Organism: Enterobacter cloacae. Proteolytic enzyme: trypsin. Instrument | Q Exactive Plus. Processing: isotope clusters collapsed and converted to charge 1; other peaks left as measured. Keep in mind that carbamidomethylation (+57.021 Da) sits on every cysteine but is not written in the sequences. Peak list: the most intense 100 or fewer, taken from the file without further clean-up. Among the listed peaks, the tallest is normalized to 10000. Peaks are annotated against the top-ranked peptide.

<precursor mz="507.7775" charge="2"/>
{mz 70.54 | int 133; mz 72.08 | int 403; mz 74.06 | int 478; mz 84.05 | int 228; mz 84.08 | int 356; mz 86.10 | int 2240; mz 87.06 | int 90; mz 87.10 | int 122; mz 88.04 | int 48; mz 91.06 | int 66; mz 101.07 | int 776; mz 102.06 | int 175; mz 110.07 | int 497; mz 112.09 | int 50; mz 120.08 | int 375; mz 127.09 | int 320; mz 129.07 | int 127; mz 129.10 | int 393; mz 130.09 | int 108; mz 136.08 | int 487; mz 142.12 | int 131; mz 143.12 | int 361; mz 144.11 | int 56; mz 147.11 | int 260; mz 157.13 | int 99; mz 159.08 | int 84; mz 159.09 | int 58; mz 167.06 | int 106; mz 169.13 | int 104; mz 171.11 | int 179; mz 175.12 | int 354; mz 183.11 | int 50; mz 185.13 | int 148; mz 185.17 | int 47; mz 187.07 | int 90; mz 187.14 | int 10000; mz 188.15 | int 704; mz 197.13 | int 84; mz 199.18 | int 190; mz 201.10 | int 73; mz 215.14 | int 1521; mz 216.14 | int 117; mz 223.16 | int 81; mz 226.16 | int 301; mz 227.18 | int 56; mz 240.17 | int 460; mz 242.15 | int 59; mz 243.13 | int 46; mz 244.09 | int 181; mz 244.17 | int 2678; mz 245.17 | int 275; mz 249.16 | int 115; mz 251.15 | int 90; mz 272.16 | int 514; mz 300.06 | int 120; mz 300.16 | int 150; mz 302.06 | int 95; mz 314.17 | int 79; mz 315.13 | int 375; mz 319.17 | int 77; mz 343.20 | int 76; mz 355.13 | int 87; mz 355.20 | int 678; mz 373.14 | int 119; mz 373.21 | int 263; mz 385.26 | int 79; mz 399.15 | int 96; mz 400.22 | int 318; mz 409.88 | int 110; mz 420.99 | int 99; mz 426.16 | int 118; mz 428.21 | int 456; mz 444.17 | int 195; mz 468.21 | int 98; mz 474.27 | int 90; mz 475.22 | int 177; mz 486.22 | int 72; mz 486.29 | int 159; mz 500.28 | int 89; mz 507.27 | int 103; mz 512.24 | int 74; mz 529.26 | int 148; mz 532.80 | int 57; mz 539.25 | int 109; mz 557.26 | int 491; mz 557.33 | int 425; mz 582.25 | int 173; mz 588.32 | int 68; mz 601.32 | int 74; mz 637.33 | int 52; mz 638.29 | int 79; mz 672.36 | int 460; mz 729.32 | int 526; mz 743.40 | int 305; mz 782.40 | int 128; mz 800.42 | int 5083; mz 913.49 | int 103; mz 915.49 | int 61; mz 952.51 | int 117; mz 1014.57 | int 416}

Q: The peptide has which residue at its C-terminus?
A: K, that is, lysine.

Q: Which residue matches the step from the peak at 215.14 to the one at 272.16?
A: The separation is 57.02, consistent with glycine (G) at residue mass 57.02.

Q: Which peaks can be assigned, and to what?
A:
147.11: y1 +K
244.17: y2 +P
373.21: y3 +E
486.29: y4 +L
557.33: y5 +A
672.36: y6 +D
743.40: y7 +A
800.42: y8 +G
913.49: y9 +L
215.14: b2 +TL
272.16: b3 +G
343.20: b4 +A
529.26: b6 +DA
129.10: y1-H2O
130.09: y1-NH3
226.16: y2-H2O
355.20: y3-H2O
782.40: y8-H2O
197.13: b2-H2O
74.06: a1
187.14: a2
101.07: int GA-CO
129.07: int GA
143.12: int LG-CO
157.13: int AL-CO
159.08: int AD-CO
171.11: int LG
185.13: int AL
187.07: int AD
242.15: int LGA
243.13: int LE
244.09: int GAD
300.16: int DAL
314.17: int ALE
315.13: int GADA
84.05: immonium E-H2O
84.08: immonium K-NH3
86.10: immonium L/I
88.04: immonium D
102.06: immonium E
87.10: immonium L/I isotope
188.15: a2 isotope
216.14: b2 isotope
245.17: y2 isotope

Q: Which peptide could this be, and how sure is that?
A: TLGADALEPK
Reliability: confident, 99%

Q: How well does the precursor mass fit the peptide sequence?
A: Against the calculated m/z of 507.7769, the error is +1.1 ppm.

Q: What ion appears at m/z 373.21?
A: Peak at m/z 373.21, assigned y3: the last 3 residues (EPK), charge 1+.

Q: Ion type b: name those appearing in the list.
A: b2, b3, b4 and b6.

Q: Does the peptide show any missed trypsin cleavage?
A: There are none.